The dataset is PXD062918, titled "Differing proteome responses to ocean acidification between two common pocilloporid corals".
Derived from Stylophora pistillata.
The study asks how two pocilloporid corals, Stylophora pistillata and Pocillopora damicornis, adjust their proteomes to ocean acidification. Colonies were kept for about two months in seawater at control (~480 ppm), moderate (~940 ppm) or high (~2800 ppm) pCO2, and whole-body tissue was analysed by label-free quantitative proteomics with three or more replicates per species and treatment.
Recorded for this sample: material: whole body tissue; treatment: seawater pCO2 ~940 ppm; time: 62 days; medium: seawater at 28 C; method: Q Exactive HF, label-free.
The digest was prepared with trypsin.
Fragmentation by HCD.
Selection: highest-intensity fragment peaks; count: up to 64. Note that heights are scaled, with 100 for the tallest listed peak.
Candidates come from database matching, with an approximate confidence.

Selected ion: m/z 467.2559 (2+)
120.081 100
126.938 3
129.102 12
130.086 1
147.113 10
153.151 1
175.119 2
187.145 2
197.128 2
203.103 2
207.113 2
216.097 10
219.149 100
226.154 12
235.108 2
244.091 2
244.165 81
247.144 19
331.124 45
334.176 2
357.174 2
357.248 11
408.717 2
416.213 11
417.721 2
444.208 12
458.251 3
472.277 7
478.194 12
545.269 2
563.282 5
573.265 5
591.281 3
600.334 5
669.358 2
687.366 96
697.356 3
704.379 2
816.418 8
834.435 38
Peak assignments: y_1 147.113, y_2 244.165, y_3 357.248, y_4 472.277, y_5 600.334, y_6 687.366, y_7 834.435, y_7^2+ 417.721, b_2 247.144, b_3 334.176, y_1-H2O 129.102, y_1-NH3 130.086, y_2-H2O 226.154, y_6-H2O 669.358, y_7-H2O 816.418, y_7-H2O^2+ 408.717, a_2 219.149, parent-H2O^2+ 458.251, internal FS-CO 207.113, internal SQ 216.097, internal FS 235.108, internal QD 244.091, internal SQD 331.124, internal QDI 357.174, internal SQDI 444.208, internal FSQD 478.194, F immonium 120.081
Assignment: VFSQDIPK
Confidence: 0.99
Modified residues: none
Monoisotopic mass: 932.4967 Da
Precursor mass error: +0.6 ppm
Intensity explained: 93%
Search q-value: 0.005
Residues whose order the peaks leave open: none